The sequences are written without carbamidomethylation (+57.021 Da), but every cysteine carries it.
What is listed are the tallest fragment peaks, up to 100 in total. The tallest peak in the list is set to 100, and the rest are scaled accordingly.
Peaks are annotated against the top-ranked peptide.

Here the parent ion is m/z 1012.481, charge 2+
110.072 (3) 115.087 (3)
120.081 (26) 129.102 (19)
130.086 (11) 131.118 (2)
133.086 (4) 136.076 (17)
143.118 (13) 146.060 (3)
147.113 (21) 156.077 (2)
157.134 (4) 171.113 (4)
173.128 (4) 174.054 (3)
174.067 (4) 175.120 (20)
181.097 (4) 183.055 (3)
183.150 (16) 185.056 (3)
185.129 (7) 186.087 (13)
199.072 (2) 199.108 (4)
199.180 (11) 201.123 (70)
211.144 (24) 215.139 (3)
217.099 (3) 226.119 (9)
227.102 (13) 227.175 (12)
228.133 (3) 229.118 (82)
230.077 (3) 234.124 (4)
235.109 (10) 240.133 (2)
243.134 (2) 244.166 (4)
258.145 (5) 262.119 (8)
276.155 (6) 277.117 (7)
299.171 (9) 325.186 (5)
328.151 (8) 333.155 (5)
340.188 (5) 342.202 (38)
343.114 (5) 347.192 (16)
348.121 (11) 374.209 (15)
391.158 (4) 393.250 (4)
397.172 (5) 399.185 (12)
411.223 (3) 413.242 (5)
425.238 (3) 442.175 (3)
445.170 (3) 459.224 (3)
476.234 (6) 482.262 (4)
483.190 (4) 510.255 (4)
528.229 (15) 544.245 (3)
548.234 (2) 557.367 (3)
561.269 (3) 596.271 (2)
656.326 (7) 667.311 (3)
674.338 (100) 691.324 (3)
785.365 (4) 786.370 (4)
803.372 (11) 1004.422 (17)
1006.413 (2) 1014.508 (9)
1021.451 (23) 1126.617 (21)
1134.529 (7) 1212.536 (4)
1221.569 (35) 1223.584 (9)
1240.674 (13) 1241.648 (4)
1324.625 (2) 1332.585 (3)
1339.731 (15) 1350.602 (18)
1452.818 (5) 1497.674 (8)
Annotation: 147.113 is y1, 276.155 is y2, 347.192 is y3, 476.234 is y4, 803.372 is y7, 1021.451 is y8, 1134.529 is y9, 1497.674 is y12, 229.118 is b2, 342.202 is b3, 413.242 is b4, 1221.569 is b10, 129.102 is y1-H2O, 130.086 is y1-NH3, 258.145 is y2-H2O, 656.326 is y6-H2O, 785.365 is y7-H2O, 1004.422 is y8-NH3, 510.255 is b5-NH3, 786.370 is b7-NH3, 201.123 is a2, 157.134 is int(IA-CO), 171.113 is int(PT-CO), 181.097 is int(PT-H2O), 185.129 is int(IA), 186.087 is int(AN), 199.108 is int(PT), 199.180 is int(LI-CO), 227.102 is int(EP), 227.175 is int(LI), 234.124 is int(NF-CO), 262.119 is int(NF), 277.117 is int(FE), 299.171 is int(IAN), 328.151 is int(EPT), 333.155 is int(ANF), 348.121 is int(W[Dioxidation]E), 391.158 is int(NFE), 399.185 is int(PTEA), 445.170 is int(W[Dioxidation]EP), 528.229 is int(PTEAE), 548.234 is int(ESIW[Dioxidation]), 120.081 is immonium F
Plausible peptides: {"DLIANFESIW[Dioxidation]EPTEAEK": "good"}
Modified residues: dioxidation on W10
Monoisotopic mass: 2022.9422 Da
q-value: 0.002
Observed mass: 2022.947 Da
Order not shown by the fragments: D1-L2, F6-S8, E11-T13

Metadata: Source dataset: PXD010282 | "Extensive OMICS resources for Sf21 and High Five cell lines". The study covers Spodoptera frugiperda and Trichoplusia ni. Sample conditions: strain: Sf21; material: cells; extract: tryptic peptides, high pH reversed-phase prefractionated; method: MaxQuant Andromeda peak list, HCD FTMS. Digestion was done with trypsin. Peaks come from MaxQuant's processed lists, in which most multiply charged fragments are given as 1+.